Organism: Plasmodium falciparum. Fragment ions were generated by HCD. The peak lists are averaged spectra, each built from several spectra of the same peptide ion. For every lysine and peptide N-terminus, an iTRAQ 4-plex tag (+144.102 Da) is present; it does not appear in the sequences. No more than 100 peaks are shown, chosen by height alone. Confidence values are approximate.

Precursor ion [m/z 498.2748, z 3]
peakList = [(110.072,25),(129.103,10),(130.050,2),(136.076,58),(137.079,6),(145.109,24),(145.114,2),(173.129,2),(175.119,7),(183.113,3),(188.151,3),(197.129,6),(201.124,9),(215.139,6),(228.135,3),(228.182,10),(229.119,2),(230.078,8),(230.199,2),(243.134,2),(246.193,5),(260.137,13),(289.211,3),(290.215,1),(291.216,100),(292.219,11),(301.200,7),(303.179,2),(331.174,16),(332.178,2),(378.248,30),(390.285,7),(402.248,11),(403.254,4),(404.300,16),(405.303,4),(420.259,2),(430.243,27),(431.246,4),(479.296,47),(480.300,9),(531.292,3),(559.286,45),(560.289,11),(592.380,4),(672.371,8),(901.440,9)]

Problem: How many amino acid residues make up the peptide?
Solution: The peptide is 11 residues long.

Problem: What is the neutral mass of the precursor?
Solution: Subtract 1.00728 from the m/z and multiply the result by 3: 1491.803 Da.

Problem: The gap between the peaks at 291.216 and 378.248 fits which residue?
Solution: The match is serine (S): gap 87.032, residue mass 87.032.

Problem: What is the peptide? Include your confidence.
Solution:
#1 DAVEINDITSK (prob. 99%)

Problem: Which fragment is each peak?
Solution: 291.216: y1, 378.248: y2, 479.296: y3, 592.380: y4, 260.137: b1, 331.174: b2, 430.243: b3, 559.286: b4, 672.371: b5, 901.440: b7, 303.179: a2, 402.248: a3, 531.292: a4, 197.129: int IT-18, 201.124: int VE-28, 215.139: int IT, 228.135: int IN, 229.119: int VE, 230.078: int ND, 243.134: int EI, 145.109: whole tag, 292.219: y1 13C, 332.178: b2 13C, 403.254: a3 13C, 431.246: b3 13C, 480.300: y3 13C, 560.289: b4 13C

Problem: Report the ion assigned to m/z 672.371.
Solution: m/z 672.371 is due to b5, that is, the first 5 residues (DAVEI), charge 1+.

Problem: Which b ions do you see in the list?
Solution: b1, b2, b3, b4, b5 and b7.

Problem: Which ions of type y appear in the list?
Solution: y1, y2, y3 and y4.